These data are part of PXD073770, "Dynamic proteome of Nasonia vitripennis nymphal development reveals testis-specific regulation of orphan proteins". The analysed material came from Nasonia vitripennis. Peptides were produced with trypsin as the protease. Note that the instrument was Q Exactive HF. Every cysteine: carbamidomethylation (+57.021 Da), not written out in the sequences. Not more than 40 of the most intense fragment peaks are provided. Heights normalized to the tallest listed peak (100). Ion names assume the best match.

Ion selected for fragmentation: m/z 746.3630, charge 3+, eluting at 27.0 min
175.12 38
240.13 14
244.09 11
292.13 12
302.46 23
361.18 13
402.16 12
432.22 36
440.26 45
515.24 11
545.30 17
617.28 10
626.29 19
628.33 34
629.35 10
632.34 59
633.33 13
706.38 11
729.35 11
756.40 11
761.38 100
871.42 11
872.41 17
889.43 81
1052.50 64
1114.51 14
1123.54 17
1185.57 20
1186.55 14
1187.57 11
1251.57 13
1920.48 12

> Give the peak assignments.
175.12	y(1) +R
361.18	y(3) +AD
432.22	y(4) +A
545.30	y(5) +L
632.34	y(6) +S
761.38	y(7) +E
889.43	y(8) +Q
1052.50	y(9) +Y
1123.54	y(10) +A
1251.57	y(11) +Q
626.29	y(11)²⁺
1114.51	b(9)
1185.57	b(10) +A
871.42	y(8)-H2O
872.41	y(8)-NH3
240.13	b(2)-H2O
244.09	int. QD
292.13	int. YQ
515.24	int. KEEQ

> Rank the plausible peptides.
EKVKEEQDQAYQESLAADR [0.99]

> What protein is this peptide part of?
UBX domain-containing protein (100116516, A0A7M7G387), residues 523 to 541.

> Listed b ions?
b9 and b10.

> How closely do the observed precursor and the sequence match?
Theoretical m/z = 746.3609, thus error = +2.9 ppm.